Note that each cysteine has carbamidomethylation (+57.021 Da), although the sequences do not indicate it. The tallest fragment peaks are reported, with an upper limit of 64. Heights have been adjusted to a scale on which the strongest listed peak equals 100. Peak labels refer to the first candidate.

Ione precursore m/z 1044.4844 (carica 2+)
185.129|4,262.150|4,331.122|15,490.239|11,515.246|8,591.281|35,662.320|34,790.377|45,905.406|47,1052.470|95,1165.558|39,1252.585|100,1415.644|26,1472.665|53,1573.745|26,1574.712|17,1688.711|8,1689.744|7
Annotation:
262.15  y2+
490.24  y4+
591.28  y5+
662.32  y6+
790.38  y7+
905.41  y8+
1052.47  y9+
1165.56  y10+
1252.59  y11+
1415.64  y12+
1472.67  y13+
185.13  b2+
515.25  b5+
331.12  internal TND
What it could be:
#1 LATNDTGYSIFDQATNNSR	high
Modifications: none
Formula: C87H134N26O34
Precursor mass error: -0.6 ppm
Intensity explained: 90%
Bonds covered: 13 of 18
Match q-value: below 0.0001
Source protein: Flagellar hook-associated protein FlgL (flgL, Q88ES3)
Position in protein: 173-191
Observed mass: 2086.954 Da
Order taken from the database: L1-A2, T3-D5, S18-R19

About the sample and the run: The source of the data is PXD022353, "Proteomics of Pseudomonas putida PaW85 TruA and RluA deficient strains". The analysed material came from Pseudomonas putida KT2440. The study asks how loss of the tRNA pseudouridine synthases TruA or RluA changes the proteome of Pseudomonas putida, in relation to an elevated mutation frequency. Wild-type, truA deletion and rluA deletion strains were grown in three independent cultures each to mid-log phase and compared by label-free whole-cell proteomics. Sample details: strain: PaW85 (KT2440 isogenic); material: whole cells; genotype: wild type; medium: M9 glucose + casamino acids; time: mid-log phase. Enzymatic digestion was performed using trypsin. Measured on LTQ Orbitrap XL.